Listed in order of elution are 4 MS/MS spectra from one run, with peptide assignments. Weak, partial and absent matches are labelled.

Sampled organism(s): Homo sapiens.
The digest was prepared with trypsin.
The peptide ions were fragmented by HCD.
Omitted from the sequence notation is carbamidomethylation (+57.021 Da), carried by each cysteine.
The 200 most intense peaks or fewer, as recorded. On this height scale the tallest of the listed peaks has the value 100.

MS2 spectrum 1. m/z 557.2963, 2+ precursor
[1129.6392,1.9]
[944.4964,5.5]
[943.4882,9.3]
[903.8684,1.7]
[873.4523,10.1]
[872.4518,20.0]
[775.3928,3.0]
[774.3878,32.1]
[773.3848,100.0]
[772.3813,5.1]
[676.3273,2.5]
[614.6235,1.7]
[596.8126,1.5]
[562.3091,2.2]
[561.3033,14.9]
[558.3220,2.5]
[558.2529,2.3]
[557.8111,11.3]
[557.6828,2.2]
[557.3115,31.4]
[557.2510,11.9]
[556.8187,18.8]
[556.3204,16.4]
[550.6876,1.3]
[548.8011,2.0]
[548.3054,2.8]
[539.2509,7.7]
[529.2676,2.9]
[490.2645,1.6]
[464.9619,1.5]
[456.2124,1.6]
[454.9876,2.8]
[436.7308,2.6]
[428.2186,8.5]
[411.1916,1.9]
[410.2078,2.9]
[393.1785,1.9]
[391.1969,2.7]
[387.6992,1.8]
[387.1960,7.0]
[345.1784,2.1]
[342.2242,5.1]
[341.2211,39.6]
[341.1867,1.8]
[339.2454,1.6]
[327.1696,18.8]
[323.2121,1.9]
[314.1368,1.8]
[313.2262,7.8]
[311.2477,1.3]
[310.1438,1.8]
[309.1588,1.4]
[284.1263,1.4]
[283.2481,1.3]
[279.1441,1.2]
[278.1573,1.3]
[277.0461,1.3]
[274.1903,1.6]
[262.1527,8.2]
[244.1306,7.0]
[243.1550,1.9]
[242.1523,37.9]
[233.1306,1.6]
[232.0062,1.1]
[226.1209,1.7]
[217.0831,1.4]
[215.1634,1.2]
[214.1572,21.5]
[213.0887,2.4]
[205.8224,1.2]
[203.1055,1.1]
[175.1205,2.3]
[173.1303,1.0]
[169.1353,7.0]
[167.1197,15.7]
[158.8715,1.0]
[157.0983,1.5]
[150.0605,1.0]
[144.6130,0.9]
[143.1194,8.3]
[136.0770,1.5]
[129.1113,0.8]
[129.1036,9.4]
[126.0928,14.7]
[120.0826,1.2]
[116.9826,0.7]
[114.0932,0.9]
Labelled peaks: 175.12 is y1; 262.15 is y2; 391.20 is y3; 490.26 is y4; 561.30 is y5; 676.33 is y6; 773.38 is y7; 387.20 is y7^2; 872.45 is y8; 436.73 is y8^2; 943.49 is y9; 242.15 is b2; 341.22 is b3; 428.22 is y8-NH3^2; 323.21 is b3-H2O; 143.12 is a1; 214.16 is a2; 313.23 is a3; 213.09 is internal PD; 217.08 is internal ES; 284.13 is internal PDA; 243.16 is b2 iso1; 342.22 is b3 iso1; 387.70 is y7^2 iso1; 562.31 is y5 iso1; 774.39 is y7 iso1; 775.39 is y7 iso2; 873.45 is y8 iso1; 944.50 is y9 iso1
Proposed peptide: [+42.0106]-KAVPDAVESR (likely, 75%) / K[+42.0106]AVPDAVESR (long shot, 15%)
Protein match: Platelet endothelial cell adhesion molecule (PECAM1, P16284)

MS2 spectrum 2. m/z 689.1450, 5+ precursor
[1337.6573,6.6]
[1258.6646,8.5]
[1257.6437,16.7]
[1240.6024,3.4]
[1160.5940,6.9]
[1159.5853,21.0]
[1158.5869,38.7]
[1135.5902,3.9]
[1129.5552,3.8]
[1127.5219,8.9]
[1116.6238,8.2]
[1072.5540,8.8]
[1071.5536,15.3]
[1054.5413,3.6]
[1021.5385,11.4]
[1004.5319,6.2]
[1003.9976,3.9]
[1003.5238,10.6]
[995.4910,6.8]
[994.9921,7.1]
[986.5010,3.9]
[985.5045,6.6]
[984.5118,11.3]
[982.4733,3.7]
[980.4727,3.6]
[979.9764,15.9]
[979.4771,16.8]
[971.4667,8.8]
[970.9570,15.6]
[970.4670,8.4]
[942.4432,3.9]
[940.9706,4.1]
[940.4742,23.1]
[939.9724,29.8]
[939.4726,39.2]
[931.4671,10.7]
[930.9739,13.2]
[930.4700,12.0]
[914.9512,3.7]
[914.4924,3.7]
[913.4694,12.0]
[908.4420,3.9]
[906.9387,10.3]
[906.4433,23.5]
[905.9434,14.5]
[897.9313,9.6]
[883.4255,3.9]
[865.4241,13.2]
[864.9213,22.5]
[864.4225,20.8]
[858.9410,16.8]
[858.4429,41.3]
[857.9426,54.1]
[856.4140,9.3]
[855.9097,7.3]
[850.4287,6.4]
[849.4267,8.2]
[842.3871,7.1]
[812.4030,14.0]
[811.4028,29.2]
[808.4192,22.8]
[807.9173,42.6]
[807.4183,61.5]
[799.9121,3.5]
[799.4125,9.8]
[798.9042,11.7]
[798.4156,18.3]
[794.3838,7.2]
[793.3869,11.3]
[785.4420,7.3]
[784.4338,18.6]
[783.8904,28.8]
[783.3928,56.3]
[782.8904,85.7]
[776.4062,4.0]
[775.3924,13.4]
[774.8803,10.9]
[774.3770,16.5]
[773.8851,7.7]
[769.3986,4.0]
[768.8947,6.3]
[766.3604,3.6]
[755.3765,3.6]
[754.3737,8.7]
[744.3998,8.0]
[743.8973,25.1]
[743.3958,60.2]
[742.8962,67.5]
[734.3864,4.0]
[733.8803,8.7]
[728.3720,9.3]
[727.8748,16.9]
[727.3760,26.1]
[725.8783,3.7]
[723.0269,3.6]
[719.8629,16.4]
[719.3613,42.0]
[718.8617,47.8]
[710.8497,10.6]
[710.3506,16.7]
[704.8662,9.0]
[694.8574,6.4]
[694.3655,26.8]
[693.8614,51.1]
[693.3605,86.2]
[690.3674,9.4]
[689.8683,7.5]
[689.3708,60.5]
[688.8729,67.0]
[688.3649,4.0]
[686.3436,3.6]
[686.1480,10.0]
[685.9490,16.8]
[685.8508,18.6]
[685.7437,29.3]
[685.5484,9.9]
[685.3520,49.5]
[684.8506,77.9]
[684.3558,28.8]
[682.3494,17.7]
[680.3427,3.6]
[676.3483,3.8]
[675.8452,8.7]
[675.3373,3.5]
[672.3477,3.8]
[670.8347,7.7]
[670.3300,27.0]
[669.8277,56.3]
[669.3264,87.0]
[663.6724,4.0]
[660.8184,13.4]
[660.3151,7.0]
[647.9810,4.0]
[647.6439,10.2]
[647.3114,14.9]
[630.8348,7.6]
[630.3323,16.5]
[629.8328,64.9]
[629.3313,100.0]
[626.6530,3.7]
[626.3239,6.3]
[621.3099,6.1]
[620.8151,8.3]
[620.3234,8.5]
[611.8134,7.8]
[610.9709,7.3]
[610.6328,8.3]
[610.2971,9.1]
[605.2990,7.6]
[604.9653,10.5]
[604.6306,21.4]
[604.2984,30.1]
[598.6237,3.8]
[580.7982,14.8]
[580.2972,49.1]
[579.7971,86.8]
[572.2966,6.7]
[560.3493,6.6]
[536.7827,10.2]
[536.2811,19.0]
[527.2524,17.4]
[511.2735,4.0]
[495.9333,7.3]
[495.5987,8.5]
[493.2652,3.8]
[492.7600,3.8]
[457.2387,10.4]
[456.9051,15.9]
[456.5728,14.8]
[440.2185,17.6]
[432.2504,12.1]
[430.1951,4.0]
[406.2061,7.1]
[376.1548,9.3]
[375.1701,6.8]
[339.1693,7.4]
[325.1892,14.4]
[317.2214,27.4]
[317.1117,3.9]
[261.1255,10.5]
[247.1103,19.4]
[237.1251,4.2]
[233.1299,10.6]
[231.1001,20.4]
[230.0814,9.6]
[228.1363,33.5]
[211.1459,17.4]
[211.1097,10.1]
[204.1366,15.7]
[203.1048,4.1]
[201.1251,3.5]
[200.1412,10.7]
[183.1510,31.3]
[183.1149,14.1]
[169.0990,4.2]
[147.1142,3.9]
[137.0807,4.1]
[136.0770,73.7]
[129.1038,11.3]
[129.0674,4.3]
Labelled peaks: 147.11 is y1; 204.14 is y2; 317.22 is y3; 432.25 is y4; 560.35 is y5; 784.43 is y7; 984.51 is y9; 492.76 is y9^2; 1071.55 is y10; 536.28 is y10^2; 1158.59 is y11; 579.80 is y11^2; 629.33 is y12^2; 693.36 is y13^2; 742.90 is y14^2; 495.60 is y14^3; 807.42 is y15^2; 857.94 is y16^2; 572.30 is y16^3; 939.47 is y17^2; 211.15 is b2; 325.19 is b3; 440.22 is b4; 811.40 is b7; 406.21 is b7^2; 1021.54 is b9; 511.27 is b9^2; 1135.59 is b10; 611.81 is b11^2; 1337.66 is b12; 669.33 is b12^2; 718.86 is b13^2; 782.89 is b14^2; 864.42 is b15^2; 914.95 is b16^2; 979.48 is b17^2; 129.10 is y1-H2O; 620.32 is y12-H2O^2; 620.82 is y12-NH3^2; 684.36 is y13-H2O^2; 684.85 is y13-NH3^2; 798.42 is y15-H2O^2; 798.90 is y15-NH3^2; 849.43 is y16-NH3^2; 930.47 is y17-H2O^2; 994.99 is y18-NH3^2; 793.39 is b7-H2O; 1003.52 is b9-H2O; 660.32 is b12-H2O^2; 660.82 is b12-NH3^2; 710.35 is b13-NH3^2; 773.89 is b14-H2O^2; 774.38 is b14-NH3^2; 855.91 is b15-NH3^2; 905.94 is b16-H2O^2; 906.44 is b16-NH3^2; 970.47 is b17-H2O^2; 970.96 is b17-NH3^2; 183.15 is a2; 685.55 is precursor-H2O^5; 685.74 is precursor-NH3^5; 200.14 is internal IN-CO; 203.10 is internal TE-CO; 228.14 is internal IN; 230.08 is internal ND; 231.10 is internal TE; 317.11 is internal NSD; 430.20 is internal LNSD; 527.25 is internal PLNSD; 626.32 is internal PLNSDV; 136.08 is Imm-Y; 137.08 is Imm-Y iso1; 493.27 is y9^2 iso1; 495.93 is y14^3 iso1; 536.78 is y10^2 iso1; 580.30 is y11^2 iso1; 580.80 is y11^2 iso2; 629.83 is y12^2 iso1; 630.33 is y12^2 iso2; 630.83 is y12^2 iso3; 669.83 is b12^2 iso1; 670.33 is b12^2 iso2; 670.83 is b12^2 iso3; 685.35 is y13-NH3^2 iso1; 685.85 is y13-NH3^2 iso2; 685.95 is precursor-NH3^5 iso1; 686.15 is precursor-NH3^5 iso2; 686.34 is precursor-NH3^5 iso3; 693.86 is y13^2 iso1; 694.37 is y13^2 iso2; 710.85 is b13-NH3^2 iso1; 719.36 is b13^2 iso1; 719.86 is b13^2 iso2; 743.40 is y14^2 iso1; 743.90 is y14^2 iso2; 744.40 is y14^2 iso3; 774.88 is b14-NH3^2 iso1; 783.39 is b14^2 iso1; 783.89 is b14^2 iso2; 785.44 is y7 iso1; 794.38 is b7-H2O iso1; 799.41 is y15-NH3^2 iso1; 799.91 is y15-NH3^2 iso2; 807.92 is y15^2 iso1; 808.42 is y15^2 iso2; 812.40 is b7 iso1; 856.41 is b15-NH3^2 iso1; 858.44 is y16^2 iso1; 858.94 is y16^2 iso2; 864.92 is b15^2 iso1; 865.42 is b15^2 iso2; 906.94 is b16-NH3^2 iso1; 930.97 is y17-H2O^2 iso1; 939.97 is y17^2 iso1; 940.47 is y17^2 iso2; 940.97 is y17^2 iso3; 971.47 is b17-NH3^2 iso1; 979.98 is b17^2 iso1; 980.47 is b17^2 iso2; 995.49 is y18-NH3^2 iso1; 1004.53 is b9-H2O iso1; 1072.55 is y10 iso1; 1159.59 is y11 iso1; 1160.59 is y11 iso2
Proposed peptide: PINDNKEPLNSDVQYTEVQVSSAESHKDLGK (near certain, 99%)
Modifications: none
Precursor error: +5.5 ppm
Backbone bonds with an ion: 24 of 30
Protein match: Platelet endothelial cell adhesion molecule (PECAM1, P16284)

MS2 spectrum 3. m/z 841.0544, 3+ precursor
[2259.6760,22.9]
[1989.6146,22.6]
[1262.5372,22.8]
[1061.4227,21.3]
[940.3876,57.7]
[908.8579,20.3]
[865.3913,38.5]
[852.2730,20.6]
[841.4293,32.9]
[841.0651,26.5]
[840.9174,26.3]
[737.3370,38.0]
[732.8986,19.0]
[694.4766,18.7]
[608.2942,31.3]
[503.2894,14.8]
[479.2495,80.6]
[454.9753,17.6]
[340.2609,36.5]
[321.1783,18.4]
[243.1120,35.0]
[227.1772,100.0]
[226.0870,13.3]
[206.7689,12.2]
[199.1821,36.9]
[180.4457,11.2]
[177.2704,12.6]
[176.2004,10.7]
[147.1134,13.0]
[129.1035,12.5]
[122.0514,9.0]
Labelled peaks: 147.11 is y1; 321.18 is y3; 479.25 is y5; 608.29 is y6; 737.34 is y7; 865.39 is y8; 940.39 is y18^2; 227.18 is b2; 340.26 is b3; 129.10 is y1-H2O; 199.18 is a2; 243.11 is internal GNA
Proposed peptide: ILLVDSPGMGNADDEQQEEGTSSK with an M+1 precursor (very likely, 90%)
Modifications: none
Backbone bonds with an ion: 9 of 23
Protein match: General transcription factor 3C polypeptide 4 (GTF3C4, Q9UKN8)

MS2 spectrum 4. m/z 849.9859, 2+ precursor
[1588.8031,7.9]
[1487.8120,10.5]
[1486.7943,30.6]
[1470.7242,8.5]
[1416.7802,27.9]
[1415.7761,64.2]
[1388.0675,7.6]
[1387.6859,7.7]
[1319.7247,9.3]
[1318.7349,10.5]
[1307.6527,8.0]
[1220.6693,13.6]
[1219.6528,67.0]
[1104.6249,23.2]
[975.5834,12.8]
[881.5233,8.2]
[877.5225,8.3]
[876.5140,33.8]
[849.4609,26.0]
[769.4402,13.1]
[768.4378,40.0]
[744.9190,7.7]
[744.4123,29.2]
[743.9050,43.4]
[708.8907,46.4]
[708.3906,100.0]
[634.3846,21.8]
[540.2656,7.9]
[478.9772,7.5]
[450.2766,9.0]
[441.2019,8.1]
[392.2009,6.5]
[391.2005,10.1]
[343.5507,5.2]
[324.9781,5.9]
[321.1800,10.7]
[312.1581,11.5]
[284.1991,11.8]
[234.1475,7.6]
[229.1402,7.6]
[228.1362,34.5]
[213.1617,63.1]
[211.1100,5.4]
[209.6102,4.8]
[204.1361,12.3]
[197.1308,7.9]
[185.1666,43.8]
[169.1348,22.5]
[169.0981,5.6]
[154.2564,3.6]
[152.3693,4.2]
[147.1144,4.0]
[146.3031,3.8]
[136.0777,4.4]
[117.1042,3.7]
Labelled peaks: 147.11 is y1; 234.15 is y2; 321.18 is y3; 634.38 is y6; 876.51 is y8; 975.58 is y9; 1104.62 is y10; 1219.65 is y11; 1318.73 is y12; 1415.78 is y13; 708.39 is y13^2; 743.91 is y14^2; 213.16 is b2; 284.20 is b3; 185.17 is a2; 169.10 is internal AP; 169.13 is internal PV-CO; 197.13 is internal PV; 312.16 is internal PVD; 441.20 is internal PVDE; 708.89 is y13^2 iso1; 744.41 is y14^2 iso1; 744.92 is y14^2 iso2; 877.52 is y8 iso1; 1416.78 is y13 iso1
Proposed peptide: VIAPVDEVQ[+0.9840]ISILSSK (near certain, 99%)
Modifications: deamidation on Q9
Precursor error: +7.1 ppm
Backbone bonds with an ion: 11 of 15
Protein match: Platelet endothelial cell adhesion molecule (PECAM1, P16284)